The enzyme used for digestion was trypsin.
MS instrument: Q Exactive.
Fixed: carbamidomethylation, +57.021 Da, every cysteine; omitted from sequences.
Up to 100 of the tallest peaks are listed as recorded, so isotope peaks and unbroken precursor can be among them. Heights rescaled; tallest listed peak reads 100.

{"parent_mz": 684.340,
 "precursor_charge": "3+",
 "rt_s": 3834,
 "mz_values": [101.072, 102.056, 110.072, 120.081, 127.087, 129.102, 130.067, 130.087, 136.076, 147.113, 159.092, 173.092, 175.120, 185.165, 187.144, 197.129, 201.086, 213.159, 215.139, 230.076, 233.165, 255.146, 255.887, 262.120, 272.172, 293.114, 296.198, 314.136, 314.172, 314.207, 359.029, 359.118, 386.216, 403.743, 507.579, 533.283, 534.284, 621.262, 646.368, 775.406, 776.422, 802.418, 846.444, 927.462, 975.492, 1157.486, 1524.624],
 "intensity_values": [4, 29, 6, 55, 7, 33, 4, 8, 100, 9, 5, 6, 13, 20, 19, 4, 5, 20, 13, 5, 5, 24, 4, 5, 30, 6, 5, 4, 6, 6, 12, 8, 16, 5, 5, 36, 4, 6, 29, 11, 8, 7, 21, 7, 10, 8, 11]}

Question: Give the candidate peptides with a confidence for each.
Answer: VLTINDEQYEAELFNPR
Confidence: confident

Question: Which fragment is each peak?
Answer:
* 136.076 = imm(Y)
* 120.081 = imm(F)
* 533.283 = y4
* 272.172 = y2
* 102.056 = imm(E)
* 646.368 = y5
* 255.146 = y2-NH3
* 846.444 = y7
* 185.165 = a2
* 213.159 = b2
* 187.144 = LT-CO internal
* 386.216 = y3
* 175.120 = y1
* 215.139 = LT internal
* 775.406 = y6
* 975.492 = y8
* 359.118 = NDE internal
* 293.114 = YE internal
* 314.207 = b3
* 173.092 = EA-CO internal
* 314.172 = AEL internal
* 262.120 = FN internal
* 230.076 = ND internal
* 296.198 = b3-H2O
* 201.086 = EA internal
* 101.072 = imm(Q)
* 197.129 = LT-H2O internal
* 534.284 = y4 isotope

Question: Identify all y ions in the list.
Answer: y1, y2, y3, y4, y5, y6, y7 and y8.